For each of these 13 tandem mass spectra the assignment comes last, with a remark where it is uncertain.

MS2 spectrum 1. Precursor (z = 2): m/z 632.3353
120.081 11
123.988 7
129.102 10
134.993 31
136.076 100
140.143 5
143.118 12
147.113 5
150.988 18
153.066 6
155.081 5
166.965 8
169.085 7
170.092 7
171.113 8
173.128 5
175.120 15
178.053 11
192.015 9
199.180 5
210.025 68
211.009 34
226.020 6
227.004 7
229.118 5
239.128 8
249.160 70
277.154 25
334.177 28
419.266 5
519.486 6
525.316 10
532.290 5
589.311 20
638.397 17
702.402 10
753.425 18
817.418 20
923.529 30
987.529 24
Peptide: YLGIDLGPM[+15.9949]IR
ID confidence: strong
Alternative assignments: -
Chemical formula: C57H94N14O16S
Theoretical neutral mass: 1262.6693 Da
Error: -10.5 ppm
Measured neutral mass: 1262.656 Da
Stretches of unproven order: Y1-L2, P8-I10
Identified fragments:
m/z 136.076: imm(Y)
m/z 249.160: a_2
m/z 923.529: y_9-CH4SO
m/z 334.177: b_3
m/z 277.154: b_2
m/z 987.529: y_9
m/z 589.311: y_5
m/z 817.418: y_7
m/z 753.425: y_7-CH4SO
m/z 638.397: y_6-CH4SO
m/z 175.120: y_1
m/z 143.118: LG-CO internal
m/z 525.316: y_5-CH4SO
m/z 702.402: y_6
m/z 171.113: LG internal
m/z 532.290: y_4
m/z 155.081: GP internal
m/z 229.118: ID internal

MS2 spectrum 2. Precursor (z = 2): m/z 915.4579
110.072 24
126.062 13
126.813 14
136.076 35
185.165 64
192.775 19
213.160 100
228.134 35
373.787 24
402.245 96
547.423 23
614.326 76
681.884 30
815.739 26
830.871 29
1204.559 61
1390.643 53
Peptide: VLVQGEPDGSSFPN[+0.9840]GGIR
ID confidence: strong
Alternative assignments: -
Chemical formula: C79H124N22O28
Theoretical neutral mass: 1828.8955 Da
Error: +3.1 ppm
Measured neutral mass: 1828.901 Da
Stretches of unproven order: V1-L2, V3-E6, P7-F12, P13-N14, G15-R18
Identified fragments:
m/z 213.160: b_2
m/z 402.245: y_4
m/z 614.326: y_6
m/z 185.165: a_2
m/z 1204.559: y_12
m/z 228.134: VQ internal

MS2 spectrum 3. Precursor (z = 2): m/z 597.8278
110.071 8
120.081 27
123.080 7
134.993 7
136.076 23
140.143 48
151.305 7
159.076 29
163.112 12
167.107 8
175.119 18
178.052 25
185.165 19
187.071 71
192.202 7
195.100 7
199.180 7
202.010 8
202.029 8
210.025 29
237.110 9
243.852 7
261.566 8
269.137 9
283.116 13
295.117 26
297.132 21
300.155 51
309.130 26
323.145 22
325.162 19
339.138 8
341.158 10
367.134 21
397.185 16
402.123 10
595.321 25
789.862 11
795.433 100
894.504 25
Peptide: DALVSLGYTVR at M+1
ID confidence: strong
Alternative assignments: -
Chemical formula: C53H88N14O17
Theoretical neutral mass: 1192.6452 Da
Measured neutral mass: 1193.641 Da (M+1 peak)
Stretches of unproven order: D1-A2, S5-L6, G7-V10
Identified fragments:
m/z 795.433: y_7
m/z 187.071: b_2
m/z 300.155: b_3
m/z 159.076: a_2
m/z 595.321: y_5
m/z 894.504: y_8
m/z 136.076: imm(Y)
m/z 175.119: y_1

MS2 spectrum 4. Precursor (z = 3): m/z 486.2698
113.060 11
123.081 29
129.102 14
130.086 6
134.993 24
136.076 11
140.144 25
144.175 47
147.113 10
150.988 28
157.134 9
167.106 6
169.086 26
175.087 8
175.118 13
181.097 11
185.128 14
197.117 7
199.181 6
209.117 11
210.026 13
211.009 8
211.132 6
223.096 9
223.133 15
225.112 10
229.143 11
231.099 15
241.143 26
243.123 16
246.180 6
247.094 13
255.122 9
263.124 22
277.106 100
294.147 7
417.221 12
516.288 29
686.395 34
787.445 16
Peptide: LAAADNLTGLVNQR at M+1
ID confidence: strong
Alternative assignments: -
Chemical formula: C61H106N20O21
Theoretical neutral mass: 1454.7841 Da
Measured neutral mass: 1455.788 Da (M+1 peak)
Stretches of unproven order: L1-A2, A3-L7, G9-L10, N12-Q13
Identified fragments:
m/z 686.395: y_6
m/z 516.288: y_4
m/z 787.445: y_7
m/z 185.128: b_2
m/z 175.118: y_1
m/z 417.221: y_3
m/z 209.117: y_3 2+
m/z 157.134: a_2

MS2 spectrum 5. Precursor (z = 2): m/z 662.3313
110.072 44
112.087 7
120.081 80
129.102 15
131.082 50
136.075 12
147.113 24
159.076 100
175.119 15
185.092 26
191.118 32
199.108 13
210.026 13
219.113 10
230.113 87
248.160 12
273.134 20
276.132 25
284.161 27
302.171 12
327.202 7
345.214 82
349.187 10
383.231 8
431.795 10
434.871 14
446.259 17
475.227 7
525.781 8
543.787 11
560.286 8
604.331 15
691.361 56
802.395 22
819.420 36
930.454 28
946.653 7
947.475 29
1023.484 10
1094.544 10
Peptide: SAAFQQSGTTPTK
ID confidence: very strong
Alternative assignments: -
Chemical formula: C56H90N16O21
Theoretical neutral mass: 1322.6466 Da
Error: +1.1 ppm
Measured neutral mass: 1322.648 Da
Stretches of unproven order: S1-A2, G8-T9
Identified fragments:
m/z 159.076: b_2
m/z 230.113: b_3
m/z 345.214: y_3
m/z 120.081: imm(F)
m/z 691.361: y_7
m/z 131.082: a_2
m/z 819.420: y_8
m/z 191.118: AF-CO internal
m/z 947.475: y_9
m/z 930.454: y_9-NH3
m/z 276.132: FQ internal
m/z 147.113: y_1
m/z 802.395: y_8-NH3
m/z 446.259: y_4
m/z 129.102: y_1-H2O
m/z 604.331: y_6
m/z 199.108: TP internal
m/z 248.160: y_2
m/z 219.113: AF internal
m/z 1094.544: y_10
m/z 475.227: AFQQ internal
m/z 327.202: y_3-H2O

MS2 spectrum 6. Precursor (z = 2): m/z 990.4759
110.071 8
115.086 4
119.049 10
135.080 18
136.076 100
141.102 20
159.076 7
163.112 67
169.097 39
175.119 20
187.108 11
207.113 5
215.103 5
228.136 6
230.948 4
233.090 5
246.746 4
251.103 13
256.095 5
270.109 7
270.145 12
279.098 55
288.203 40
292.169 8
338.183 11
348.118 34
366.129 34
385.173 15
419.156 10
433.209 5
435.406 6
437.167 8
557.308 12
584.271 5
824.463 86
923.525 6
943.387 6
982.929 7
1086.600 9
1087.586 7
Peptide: DVGTEEFDYVPVAPGDIR at M+1
ID confidence: strong
Alternative assignments: -
Chemical formula: C88H131N21O31
Theoretical neutral mass: 1977.9320 Da
Measured neutral mass: 1978.937 Da (M+1 peak)
Stretches of unproven order: D1-V2, G3-D8, P11-A13, P14-D16
Identified fragments:
m/z 136.076: imm(Y)
m/z 824.463: y_8
m/z 288.203: y_2
m/z 175.119: y_1
m/z 557.308: y_5
m/z 187.108: a_2
m/z 1086.600: y_10
m/z 270.109: PGD internal
m/z 923.525: y_9
m/z 215.103: b_2

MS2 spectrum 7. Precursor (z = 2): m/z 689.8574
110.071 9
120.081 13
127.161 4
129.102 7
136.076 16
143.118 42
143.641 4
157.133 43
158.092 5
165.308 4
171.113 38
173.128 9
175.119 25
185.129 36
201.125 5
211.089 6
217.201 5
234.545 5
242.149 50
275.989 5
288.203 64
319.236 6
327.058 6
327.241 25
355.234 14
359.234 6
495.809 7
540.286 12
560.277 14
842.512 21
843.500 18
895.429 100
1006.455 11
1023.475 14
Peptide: ALGIQPEEHDIR at M+1
ID confidence: strong
Alternative assignments: -
Chemical formula: C59H96N18O20
Theoretical neutral mass: 1376.7048 Da
Measured neutral mass: 1377.700 Da (M+1 peak)
Stretches of unproven order: A1-L2, P6-E8, H9-D10
Identified fragments:
m/z 895.429: y_7
m/z 288.203: y_2
m/z 242.149: b_3
m/z 157.133: a_2
m/z 143.118: LG-CO internal
m/z 171.113: LG internal
m/z 185.129: b_2
m/z 175.119: y_1
m/z 327.241: a_4
m/z 355.234: b_4
m/z 560.277: y_9-NH3 2+
m/z 1023.475: y_8
m/z 540.286: y_4
m/z 1006.455: y_8-NH3
m/z 110.071: imm(H)
m/z 158.092: y_1-NH3

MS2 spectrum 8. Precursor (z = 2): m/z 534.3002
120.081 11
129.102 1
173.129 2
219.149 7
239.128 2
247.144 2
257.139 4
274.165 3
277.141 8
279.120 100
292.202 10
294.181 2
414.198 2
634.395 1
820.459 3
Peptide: FVADVGAIFK at M+1
ID confidence: moderate
Alternative assignments: -
Measured neutral mass: 1066.586 Da (M+1 peak)
Identified fragments:
m/z 120.081: imm(F)
m/z 219.149: a_2
m/z 820.459: y_8
m/z 294.181: y_2
m/z 247.144: b_2
m/z 129.102: y_1-H2O
m/z 634.395: y_6

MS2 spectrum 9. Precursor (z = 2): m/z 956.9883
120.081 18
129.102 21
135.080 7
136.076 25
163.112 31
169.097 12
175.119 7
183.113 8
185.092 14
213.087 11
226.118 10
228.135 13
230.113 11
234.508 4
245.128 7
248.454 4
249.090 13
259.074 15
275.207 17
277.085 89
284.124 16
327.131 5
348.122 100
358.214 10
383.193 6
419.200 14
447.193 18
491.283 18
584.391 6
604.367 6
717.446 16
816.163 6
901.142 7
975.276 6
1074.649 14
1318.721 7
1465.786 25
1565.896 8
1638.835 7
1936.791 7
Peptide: M[+15.9949]EAVFDEPFILITDKK at M+1
ID confidence: strong
Alternative assignments: -
Chemical formula: C88H138N18O27S
Theoretical neutral mass: 1910.9700 Da
Measured neutral mass: 1911.962 Da (M+1 peak)
Stretches of unproven order: M1-E2, D6-E7, P8-I10, T13-D14
Identified fragments:
m/z 348.122: b_3
m/z 277.085: b_2
m/z 1465.786: y_12
m/z 129.102: y_1-H2O
m/z 120.081: imm(F)
m/z 447.193: b_4
m/z 491.283: y_4
m/z 275.207: y_2
m/z 284.124: b_3-CH4SO
m/z 717.446: y_6
m/z 259.074: b_2-H2O
m/z 1074.649: y_9
m/z 249.090: a_2
m/z 213.087: b_2-CH4SO
m/z 358.214: PFI internal
m/z 1318.721: y_11
m/z 245.128: PF internal
m/z 604.367: y_5
m/z 383.193: b_4-CH4SO

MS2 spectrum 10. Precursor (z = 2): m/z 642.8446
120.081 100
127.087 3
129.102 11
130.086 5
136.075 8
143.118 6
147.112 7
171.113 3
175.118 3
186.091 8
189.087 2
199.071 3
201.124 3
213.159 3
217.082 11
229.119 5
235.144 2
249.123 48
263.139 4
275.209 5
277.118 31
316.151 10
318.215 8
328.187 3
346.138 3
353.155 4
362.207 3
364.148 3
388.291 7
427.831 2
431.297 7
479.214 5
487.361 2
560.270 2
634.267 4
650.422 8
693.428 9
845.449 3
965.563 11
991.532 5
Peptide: FESEVYVLK[+43.0058]K
ID confidence: moderate
Alternative assignments: -
Measured neutral mass: 1283.675 Da
Identified fragments:
m/z 120.081: imm(F)
m/z 249.123: a_2
m/z 277.118: b_2
m/z 129.102: y_1-H2O
m/z 217.082: ES internal
m/z 316.151: SEV internal
m/z 693.428: y_5
m/z 136.075: imm(Y)
m/z 318.215: y_2
m/z 147.112: y_1
m/z 431.297: y_3
m/z 130.086: y_1-NH3
m/z 229.119: EV internal
m/z 479.214: SEVY internal
m/z 263.139: VY internal
m/z 199.071: ES-H2O internal
m/z 213.159: VL internal
m/z 201.124: EV-CO internal
m/z 364.148: b_3
m/z 346.138: b_3-H2O
m/z 362.207: VYV internal
m/z 235.144: VY-CO internal
m/z 189.087: ES-CO internal

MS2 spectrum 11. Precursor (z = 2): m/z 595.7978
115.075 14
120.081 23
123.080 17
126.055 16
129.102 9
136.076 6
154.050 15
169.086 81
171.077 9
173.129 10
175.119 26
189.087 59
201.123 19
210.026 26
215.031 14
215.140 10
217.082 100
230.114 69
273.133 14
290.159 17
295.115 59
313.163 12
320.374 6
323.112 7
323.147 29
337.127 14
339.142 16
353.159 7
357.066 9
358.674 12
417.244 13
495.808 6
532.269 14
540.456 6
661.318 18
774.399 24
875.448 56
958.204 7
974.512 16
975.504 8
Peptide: SEVTLEDIQ[+0.9840]R
ID confidence: very strong
Alternative assignments: -
Chemical formula: C49H83N13O21
Theoretical neutral mass: 1189.5826 Da
Error: -1.3 ppm
Measured neutral mass: 1189.581 Da
Stretches of unproven order: S1-E2, I8-Q9
Identified fragments:
m/z 217.082: b_2
m/z 189.087: a_2
m/z 875.448: y_7
m/z 175.119: y_1
m/z 774.399: y_6
m/z 661.318: y_5
m/z 974.512: y_8
m/z 532.269: y_4
m/z 417.244: y_3

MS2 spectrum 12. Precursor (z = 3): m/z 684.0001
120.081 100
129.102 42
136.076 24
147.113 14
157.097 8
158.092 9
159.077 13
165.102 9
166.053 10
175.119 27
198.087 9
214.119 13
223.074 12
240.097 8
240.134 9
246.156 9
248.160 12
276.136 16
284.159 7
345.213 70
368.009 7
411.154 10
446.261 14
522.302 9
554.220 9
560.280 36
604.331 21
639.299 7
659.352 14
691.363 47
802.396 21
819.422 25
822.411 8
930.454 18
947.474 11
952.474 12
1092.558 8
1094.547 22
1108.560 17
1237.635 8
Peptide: GGVN[+0.9840]NQVGSAAFQQSGTTPTK
ID confidence: weak
Alternative assignments: GGVNNQ[+0.9840]VGSAAFQQSGTTPTK [very weak]; GGVNN[+0.9840]QVGSAAFQQSGTTPTK [very weak]
Measured neutral mass: 2048.978 Da
Identified fragments for the first candidate:
m/z 120.081: imm(F)
m/z 345.213: y_3
m/z 691.363: y_7
m/z 129.102: y_1-H2O
m/z 819.422: y_8
m/z 1094.547: y_10
m/z 604.331: y_6
m/z 802.396: y_8-NH3
m/z 930.454: y_9-NH3
m/z 276.136: FQ internal
m/z 147.113: y_1
m/z 446.261: y_4
m/z 214.119: b_3
m/z 159.077: SA internal
m/z 248.160: y_2
m/z 947.474: y_9
m/z 554.220: b_6-NH3
m/z 157.097: GV internal

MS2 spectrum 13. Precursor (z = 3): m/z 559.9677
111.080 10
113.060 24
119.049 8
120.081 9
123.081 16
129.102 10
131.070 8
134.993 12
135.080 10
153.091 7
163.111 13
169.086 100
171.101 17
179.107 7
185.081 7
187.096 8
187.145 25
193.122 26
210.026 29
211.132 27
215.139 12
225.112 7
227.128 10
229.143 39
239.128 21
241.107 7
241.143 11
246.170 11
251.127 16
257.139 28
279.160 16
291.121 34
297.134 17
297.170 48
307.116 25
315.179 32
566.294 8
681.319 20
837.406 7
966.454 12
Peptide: TLVANLVEGVDSGFQK at M+1
ID confidence: strong
Alternative assignments: -
Chemical formula: C74H121N19O25
Theoretical neutral mass: 1675.8781 Da
Measured neutral mass: 1676.881 Da (M+1 peak)
Stretches of unproven order: T1-L2, V3-V7, G9-V10, S12-K16
Identified fragments:
m/z 187.145: a_2
m/z 681.319: y_6
m/z 215.139: b_2
m/z 966.454: y_9
m/z 129.102: y_1-H2O
m/z 120.081: imm(F)
m/z 566.294: y_5
m/z 837.406: y_8

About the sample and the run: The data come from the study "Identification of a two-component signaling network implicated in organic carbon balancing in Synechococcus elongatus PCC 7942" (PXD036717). This sample is of Synechococcus elongatus PCC 7942 = FACHB-805 origin. The study looks for two-component signaling proteins in Synechococcus elongatus PCC 7942 that may sense sugar or energy status, using a strain engineered to export sucrose (CscB-SPS). Proximity labeling with APEX2 fused to RpaA, CikB, ManS or NblS mapped the protein interactors of each factor against the parent strain without the fusion. The runs here are combined search outputs for each bait-versus-control comparison. The peptides result from digestion with trypsin. Instrument of acquisition: Q Exactive. Fragment peaks have been charge-reduced to 1+ wherever their charge could be determined.